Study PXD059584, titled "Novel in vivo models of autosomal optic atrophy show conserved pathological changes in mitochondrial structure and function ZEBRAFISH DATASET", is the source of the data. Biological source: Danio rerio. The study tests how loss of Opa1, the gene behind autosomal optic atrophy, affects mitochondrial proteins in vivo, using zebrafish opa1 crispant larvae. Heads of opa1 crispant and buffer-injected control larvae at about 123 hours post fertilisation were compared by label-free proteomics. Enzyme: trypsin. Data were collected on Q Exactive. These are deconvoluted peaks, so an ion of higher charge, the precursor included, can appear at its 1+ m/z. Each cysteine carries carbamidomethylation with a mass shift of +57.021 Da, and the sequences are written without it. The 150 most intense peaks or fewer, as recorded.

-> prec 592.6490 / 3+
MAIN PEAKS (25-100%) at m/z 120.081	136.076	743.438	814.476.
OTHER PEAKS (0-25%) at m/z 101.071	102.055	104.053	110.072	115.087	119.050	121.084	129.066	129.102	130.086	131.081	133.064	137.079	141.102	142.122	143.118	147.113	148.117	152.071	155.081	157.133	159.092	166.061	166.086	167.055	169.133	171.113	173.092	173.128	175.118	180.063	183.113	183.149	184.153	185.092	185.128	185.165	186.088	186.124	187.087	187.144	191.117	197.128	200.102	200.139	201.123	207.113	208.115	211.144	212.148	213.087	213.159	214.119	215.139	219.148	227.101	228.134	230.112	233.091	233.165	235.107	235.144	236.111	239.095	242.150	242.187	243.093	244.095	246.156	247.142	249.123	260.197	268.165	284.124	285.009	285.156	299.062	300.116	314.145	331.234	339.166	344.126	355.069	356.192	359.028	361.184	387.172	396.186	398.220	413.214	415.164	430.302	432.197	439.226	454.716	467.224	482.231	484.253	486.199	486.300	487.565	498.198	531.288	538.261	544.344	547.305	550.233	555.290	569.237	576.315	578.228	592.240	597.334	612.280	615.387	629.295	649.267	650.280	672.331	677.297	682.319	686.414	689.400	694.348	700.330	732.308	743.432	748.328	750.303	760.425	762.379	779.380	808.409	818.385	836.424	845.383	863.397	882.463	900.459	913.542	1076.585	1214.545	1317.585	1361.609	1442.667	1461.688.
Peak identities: int AG-CO 101.071; imm M 104.053; int AG 129.066; y1-H2O 129.102; y1-NH3 130.086; imm Y 136.076; imm Y isotope 137.079; int VA-CO 143.118; y1 147.113; y1 isotope 148.117; int TA-H2O 155.081; int AI-CO 157.133; int VA 171.113; int TA 173.092; int PD-CO 185.092; int AI 185.128; int AN 186.088; int NV-CO 186.124; a2 187.144; b2-H2O 197.128; int AGA 200.102; int AY-CO 207.113; int AY-CO isotope 208.115; int PD 213.087; int NV 214.119; b2 215.139; int VAG 228.134; int AY 235.107; int AY isotope 236.111; y2-H2O 242.187; y2 260.197; b3-H2O 268.165; int APD 284.124; int ANV 285.156; int GAAN 314.145; y3 331.234; int PDM 344.126; int AANV 356.192; int APDM 415.164; y4 430.302; y5 544.344; int PDMAY 578.228; y6 615.387; b6 629.295; int PDMAYV 677.297; b7-H2O 682.319; y7 686.414; b7 700.330; y8 743.438; y9 814.476; b8-H2O 845.383; b8 863.397; y10 913.542
Best candidate: ITAPDMAYVAGAANVAIK
Posterior probability: 0.99
Close rivals: none close
Elemental formula: C79H130N20O24S
Mass error: -2.0 ppm
Bonds covered: 13 of 17
Precursor neutral mass: 1774.925 Da